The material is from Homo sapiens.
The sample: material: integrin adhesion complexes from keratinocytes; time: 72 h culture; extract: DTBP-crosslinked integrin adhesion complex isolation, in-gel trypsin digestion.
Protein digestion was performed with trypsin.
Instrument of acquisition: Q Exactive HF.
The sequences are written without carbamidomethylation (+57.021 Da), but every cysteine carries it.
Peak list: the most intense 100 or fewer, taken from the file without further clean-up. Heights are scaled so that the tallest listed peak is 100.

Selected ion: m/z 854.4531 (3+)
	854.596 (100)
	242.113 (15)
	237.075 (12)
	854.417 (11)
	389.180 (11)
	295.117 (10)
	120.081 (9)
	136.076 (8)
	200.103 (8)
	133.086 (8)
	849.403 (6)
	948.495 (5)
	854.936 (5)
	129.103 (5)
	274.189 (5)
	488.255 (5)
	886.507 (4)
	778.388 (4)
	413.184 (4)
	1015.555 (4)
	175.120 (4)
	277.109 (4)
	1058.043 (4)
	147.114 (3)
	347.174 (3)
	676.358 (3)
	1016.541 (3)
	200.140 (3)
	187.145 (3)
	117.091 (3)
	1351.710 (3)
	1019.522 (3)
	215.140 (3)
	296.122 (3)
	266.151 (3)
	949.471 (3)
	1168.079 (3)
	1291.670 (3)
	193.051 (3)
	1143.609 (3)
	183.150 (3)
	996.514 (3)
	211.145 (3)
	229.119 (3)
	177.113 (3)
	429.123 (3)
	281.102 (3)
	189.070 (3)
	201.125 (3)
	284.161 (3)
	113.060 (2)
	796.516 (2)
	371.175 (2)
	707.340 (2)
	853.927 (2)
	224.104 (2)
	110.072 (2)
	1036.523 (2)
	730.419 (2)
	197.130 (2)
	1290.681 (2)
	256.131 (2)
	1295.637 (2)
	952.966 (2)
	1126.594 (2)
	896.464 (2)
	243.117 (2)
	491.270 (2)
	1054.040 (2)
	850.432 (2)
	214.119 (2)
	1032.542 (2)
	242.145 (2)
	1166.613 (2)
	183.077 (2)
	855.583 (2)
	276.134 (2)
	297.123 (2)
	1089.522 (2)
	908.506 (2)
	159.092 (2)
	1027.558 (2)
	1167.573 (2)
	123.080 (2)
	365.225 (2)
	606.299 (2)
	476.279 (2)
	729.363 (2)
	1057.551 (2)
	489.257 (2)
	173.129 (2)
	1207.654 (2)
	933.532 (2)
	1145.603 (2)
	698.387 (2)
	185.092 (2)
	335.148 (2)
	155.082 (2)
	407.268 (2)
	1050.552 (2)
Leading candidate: [Acetyl]-AQFVPLPVSVSVEFAVAATDCIAK
Confidence in the match: 0.85
Modified residues: acetylation on the N-terminus
Calculated monoisotopic mass: 2560.3247 Da
Explained intensity: 24%
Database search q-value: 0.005
From protein: Alpha-2-HS-glycoprotein (AHSG, P12763)
Location: 188-211
Species: Bos taurus
Precursor neutral mass: 2560.337 Da
Assigned peaks:
147.114  y1 +K
491.270  y4 +CIA
606.299  y5 +D
707.340  y6 +T
778.388  y7 +A
849.403  y8 +A
948.495  y9 +V
1019.522  y10 +A
1166.613  y11 +F
1295.637  y12 +E
242.113  b2 +[Acetyl]-AQ
389.180  b3 +F
488.255  b4 +V
698.387  b6 +PL
129.103  y1-H2O
200.140  y2-H2O
201.125  y2-NH3
224.104  b2-H2O
371.175  b3-H2O
214.119  a2
266.151  int(PVS-H2O)
284.161  int(PVS)
407.268  int(VPLP)
120.081  F immonium
243.117  b2 13C
489.257  b4 13C